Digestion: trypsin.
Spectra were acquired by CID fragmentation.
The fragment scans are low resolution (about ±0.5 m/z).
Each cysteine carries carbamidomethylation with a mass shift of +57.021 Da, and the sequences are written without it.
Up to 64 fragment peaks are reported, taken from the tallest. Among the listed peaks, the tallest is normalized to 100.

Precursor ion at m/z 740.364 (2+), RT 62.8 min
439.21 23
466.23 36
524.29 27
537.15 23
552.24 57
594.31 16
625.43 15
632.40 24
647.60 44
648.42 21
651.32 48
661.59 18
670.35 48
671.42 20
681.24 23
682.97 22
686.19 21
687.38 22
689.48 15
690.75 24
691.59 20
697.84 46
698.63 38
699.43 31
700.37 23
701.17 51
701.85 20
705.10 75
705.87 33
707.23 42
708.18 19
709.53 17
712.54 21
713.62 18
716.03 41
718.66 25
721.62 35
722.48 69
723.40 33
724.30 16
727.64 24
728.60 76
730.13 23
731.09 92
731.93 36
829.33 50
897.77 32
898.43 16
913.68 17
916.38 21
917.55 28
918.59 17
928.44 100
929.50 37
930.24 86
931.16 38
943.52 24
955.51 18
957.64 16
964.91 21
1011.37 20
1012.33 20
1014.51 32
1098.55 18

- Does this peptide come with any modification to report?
  The answer is yes: cyclisation to pyroglutamate on the N-terminus.

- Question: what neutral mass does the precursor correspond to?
  Subtract 1.00728 from the m/z and multiply the result by 2: 1478.713 Da.

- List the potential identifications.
  (-17.03)-QGNVGIVEYAYQR (confidence 99%)

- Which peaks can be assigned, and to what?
  y_7 = 928.44, parent-H2O²⁺ = 731.09, b_6 = 552.24, y_6 = 829.33, b_7 = 651.32, y_7 13C = 929.50, y_3 = 466.23, b_10 = 1014.51, a_6 = 524.29, b_9 = 943.52, b_5 = 439.21, y_5 = 700.37, y_4 = 537.15, y_9 = 1098.55

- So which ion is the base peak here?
  The signal at m/z 928.44 corresponds to y_7, namely the last 7 residues (VEYAYQR), charge 1+.